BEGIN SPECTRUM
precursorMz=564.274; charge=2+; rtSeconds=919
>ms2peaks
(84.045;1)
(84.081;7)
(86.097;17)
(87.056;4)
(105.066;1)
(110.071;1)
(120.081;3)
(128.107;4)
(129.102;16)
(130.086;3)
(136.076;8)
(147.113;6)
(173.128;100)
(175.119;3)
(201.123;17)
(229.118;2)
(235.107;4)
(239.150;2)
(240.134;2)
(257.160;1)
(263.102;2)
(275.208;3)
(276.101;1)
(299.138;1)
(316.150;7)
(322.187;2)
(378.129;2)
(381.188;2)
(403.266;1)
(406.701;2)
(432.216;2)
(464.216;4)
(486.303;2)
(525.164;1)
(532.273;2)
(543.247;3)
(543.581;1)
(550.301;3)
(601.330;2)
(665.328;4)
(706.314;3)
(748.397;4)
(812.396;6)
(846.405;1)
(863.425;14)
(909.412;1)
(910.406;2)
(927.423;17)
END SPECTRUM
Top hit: SIDFDM(+15.99)QKK
Confidence: 0.99
Chemical formula: C48H78N12O17S | Monoisotopic mass: 1126.5329 Da | Bonds covered: 7 of 8 | Species: Acetivibrio thermocellus
Explained peaks:
147.113  y1
275.208  y2
403.266  y3
550.301  y4
665.328  y5
812.396  y6
406.701  y6²⁺
927.423  y7
464.216  y7²⁺
201.123  b2
316.150  b3
129.102  y1-H2O
130.086  y1-NH3
486.303  y4-CH4SO
601.330  y5-CH4SO
748.397  y6-CH4SO
863.425  y7-CH4SO
909.412  y7-H2O
432.216  y7-CH4SO²⁺
173.128  a2
532.273  p-CH4SO²⁺
229.118  int ID
235.107  int DF-CO
257.160  int QK
263.102  int DF
276.101  int M(+15.99)Q
378.129  int DFD
525.164  int DFDM(+15.99)
84.045  imm Q-NH3
84.081  imm K-NH3
86.097  imm L/I
120.081  imm F

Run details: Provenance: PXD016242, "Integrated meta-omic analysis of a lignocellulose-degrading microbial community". Protease for the digest: trypsin. Data were collected with HCD fragmentation on Q Exactive.